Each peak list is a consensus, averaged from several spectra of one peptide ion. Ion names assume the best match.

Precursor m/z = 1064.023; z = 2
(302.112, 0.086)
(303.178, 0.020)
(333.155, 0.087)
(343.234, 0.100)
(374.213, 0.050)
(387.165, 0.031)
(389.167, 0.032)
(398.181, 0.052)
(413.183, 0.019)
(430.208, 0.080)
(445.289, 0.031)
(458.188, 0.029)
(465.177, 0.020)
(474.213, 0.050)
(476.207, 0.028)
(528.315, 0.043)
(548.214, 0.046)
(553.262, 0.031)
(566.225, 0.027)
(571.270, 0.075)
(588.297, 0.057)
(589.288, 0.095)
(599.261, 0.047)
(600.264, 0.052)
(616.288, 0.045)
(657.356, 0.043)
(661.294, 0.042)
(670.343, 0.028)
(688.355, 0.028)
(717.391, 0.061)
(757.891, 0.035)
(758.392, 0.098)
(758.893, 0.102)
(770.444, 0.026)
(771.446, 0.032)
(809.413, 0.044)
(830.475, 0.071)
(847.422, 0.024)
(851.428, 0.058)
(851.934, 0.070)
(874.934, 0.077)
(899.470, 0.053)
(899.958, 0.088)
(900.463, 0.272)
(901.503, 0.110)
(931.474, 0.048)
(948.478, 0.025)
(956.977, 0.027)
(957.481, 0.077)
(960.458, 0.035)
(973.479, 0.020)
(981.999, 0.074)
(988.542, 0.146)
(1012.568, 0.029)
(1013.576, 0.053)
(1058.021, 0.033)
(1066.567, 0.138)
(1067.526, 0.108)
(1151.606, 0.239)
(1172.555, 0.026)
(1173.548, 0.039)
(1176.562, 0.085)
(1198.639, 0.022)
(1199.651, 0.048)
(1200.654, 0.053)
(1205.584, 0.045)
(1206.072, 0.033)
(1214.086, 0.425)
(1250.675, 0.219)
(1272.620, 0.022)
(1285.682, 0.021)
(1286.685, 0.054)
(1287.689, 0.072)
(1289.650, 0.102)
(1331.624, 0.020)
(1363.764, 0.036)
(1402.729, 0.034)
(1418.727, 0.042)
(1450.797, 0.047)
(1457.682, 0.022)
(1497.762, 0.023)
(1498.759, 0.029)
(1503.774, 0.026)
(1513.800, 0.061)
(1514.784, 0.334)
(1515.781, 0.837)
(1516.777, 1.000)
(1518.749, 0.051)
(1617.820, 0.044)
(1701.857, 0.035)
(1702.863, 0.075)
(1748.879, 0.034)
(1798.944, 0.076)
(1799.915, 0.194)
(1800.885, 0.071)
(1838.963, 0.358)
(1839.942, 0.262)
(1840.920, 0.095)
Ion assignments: 445.29 (y4), 847.42 (y8), 900.46 (y9-H2O), 973.48 (y19-H2O(2+)), 1176.56 (y12), 1272.62 (y13-NH3), 1289.65 (y13), 1402.73 (y14), 1503.77 (y15)
Best candidate: YTLMN[Deamidated]TIINGSASEADAARK
Estimated confidence: probable, 90%
Mods: deamidation on N5; Calculated mass: 2126.0314 Da; Matched intensity: 7%; Cleavages seen: 6 of 19; From protein: Stringent starvation protein A (sspA, P0ACA3); Residues: 111-130; Organism: Escherichia coli

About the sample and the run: The sample was sourced from Escherichia coli. Fragmented using HCD.